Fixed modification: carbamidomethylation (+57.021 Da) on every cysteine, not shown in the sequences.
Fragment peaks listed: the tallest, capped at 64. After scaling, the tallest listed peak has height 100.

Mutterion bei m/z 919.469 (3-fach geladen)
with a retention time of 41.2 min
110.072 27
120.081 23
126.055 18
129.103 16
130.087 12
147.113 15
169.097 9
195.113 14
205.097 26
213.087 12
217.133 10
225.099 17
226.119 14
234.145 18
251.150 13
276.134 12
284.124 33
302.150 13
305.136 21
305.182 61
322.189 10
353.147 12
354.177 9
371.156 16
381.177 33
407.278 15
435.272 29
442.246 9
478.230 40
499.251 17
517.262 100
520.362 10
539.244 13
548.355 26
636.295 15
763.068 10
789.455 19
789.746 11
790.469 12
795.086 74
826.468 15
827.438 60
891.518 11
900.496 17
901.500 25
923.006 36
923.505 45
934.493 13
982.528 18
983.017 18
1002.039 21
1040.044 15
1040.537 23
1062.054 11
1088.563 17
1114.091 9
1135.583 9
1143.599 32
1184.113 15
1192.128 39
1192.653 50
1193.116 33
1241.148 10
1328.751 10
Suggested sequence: FGAPPPADSAPQQNGQPLRPLVPDASK isolated at M+1 (85%); alternatively another sequence or form (15%)
Modified residues: none; Formula: C122H191N35O38; Neutral mass: 2755.385 Da (M+1 peak); Stretches of unproven order: F1-G2, P6-D8, S9-A10, P11-R19, P20-V22, P23-D24
Peak labels: y1 147.11; y2 234.15; y3 305.18; y5 517.26; y8 826.47; y17++ 923.01; y19++ 1002.04; y22++ 1143.60; y23++ 1192.13; y24+++ 827.44; b2 205.10; b3 276.13; y1-H2O 129.10; y1-NH3 130.09; y5-H2O 499.25; int(GAP) 226.12; int(PAD) 284.12; int(PQQ) 354.18; int(PADS) 371.16; int(PPAD) 381.18; int(PPPAD) 478.23; int(PPADSA) 539.24; Imm-F 120.08; y17++ iso1 923.51

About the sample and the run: Organism: Homo sapiens. Tandem mass spectra were obtained by HCD.